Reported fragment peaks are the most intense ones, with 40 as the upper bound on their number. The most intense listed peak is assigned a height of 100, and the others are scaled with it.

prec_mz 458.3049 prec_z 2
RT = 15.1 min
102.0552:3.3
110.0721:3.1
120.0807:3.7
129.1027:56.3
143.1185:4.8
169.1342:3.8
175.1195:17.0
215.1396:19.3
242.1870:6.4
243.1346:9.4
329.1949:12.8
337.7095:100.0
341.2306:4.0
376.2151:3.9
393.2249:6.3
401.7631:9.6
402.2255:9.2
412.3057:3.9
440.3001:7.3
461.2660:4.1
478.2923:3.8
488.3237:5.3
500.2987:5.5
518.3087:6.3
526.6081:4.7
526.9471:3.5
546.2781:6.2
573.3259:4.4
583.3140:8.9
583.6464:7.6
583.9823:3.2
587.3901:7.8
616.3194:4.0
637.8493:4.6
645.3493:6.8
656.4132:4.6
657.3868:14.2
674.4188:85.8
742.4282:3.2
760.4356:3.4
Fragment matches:
ion	m/z
y1	175.1195
y4	488.3237
y5	587.3901
y6	674.4188
y6^2	337.7095
y7^2	401.7631
b2	242.1870
y6-18	656.4132
y6-17	657.3868
TL internal	215.1396
Peptide: LKSVVTLR (98%)
Formula: C41H78N12O11
Calculated monoisotopic mass: 914.5913 Da
Precursor mass error: +4.3 ppm
Share of listed intensity explained: 56%
Cleavages seen: 5 of 7
Measured neutral mass: 914.595 Da

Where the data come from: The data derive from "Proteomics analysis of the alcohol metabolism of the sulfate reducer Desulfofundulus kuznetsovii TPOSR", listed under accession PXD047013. The sample material stems from Desulfofundulus sp. TPOSR. Sample details: strain: TPOSR (DSM 110707); genome: GCF_011393055.1; material: cells; treatment: lactate (20 mM) as electron donor; time: mid-exponential phase. The proteins underwent trypsin digestion. Instrument = Orbitrap Exploris 480; fragmentation = HCD.